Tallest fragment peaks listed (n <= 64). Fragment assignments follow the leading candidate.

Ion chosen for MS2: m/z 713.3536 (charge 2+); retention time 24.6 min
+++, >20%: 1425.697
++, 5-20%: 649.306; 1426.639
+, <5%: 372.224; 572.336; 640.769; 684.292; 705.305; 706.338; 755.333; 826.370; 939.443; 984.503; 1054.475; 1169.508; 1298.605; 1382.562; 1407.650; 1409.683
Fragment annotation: 372.224: b(3), 649.306: y(11)²⁺, 684.292: y(5), 755.333: y(6), 826.370: y(7), 1054.475: y(9), 1169.508: y(10), 1425.697: precursor
Call: KKDDLAAAC[Carbamidomethyl]FMR [90%]
Mods: carbamidomethylation on C9
Precursor mass error: +1.5 ppm
Intensity explained: 81%
Bond coverage: 6 of 11
Residues the ladder does not order: D4-L5, A8-R12

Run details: The sample comes from Caulobacter vibrioides NA1000. Sample details: strain: NA1000; medium: PYE. The digest was prepared with trypsin. Analysis was carried out on timsTOF Pro.